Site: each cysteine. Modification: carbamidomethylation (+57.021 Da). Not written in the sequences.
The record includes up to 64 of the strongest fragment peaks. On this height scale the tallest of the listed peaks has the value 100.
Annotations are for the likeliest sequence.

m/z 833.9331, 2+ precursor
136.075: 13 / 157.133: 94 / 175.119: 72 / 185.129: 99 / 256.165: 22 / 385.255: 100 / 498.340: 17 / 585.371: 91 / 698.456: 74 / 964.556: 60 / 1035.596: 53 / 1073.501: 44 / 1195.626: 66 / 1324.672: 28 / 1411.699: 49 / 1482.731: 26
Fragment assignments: 175.119 = y1 +R | 385.255 = y3 +PL | 498.340 = y4 +L | 585.371 = y5 +S | 698.456 = y6 +L | 964.556 = y8 +Q(deam)H | 1035.596 = y9 +A | 1195.626 = y10 +C | 1324.672 = y11 +E | 1411.699 = y12 +S | 1482.731 = y13 +A | 185.129 = b2 +AL | 256.165 = b3 +A | 157.133 = a2
First choice: ALASECAQ(deam)HLSLPLR
Confidence: secure, 98%
Molecular formula: C71H119N21O23S; Calculated mass: 1665.8508 Da; Explained intensity: 94%; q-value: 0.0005; Taxon: Homo sapiens

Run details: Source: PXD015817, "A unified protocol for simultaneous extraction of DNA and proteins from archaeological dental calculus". Species sampled: Homo sapiens. Protease for the digest: trypsin. The data come from Q Exactive.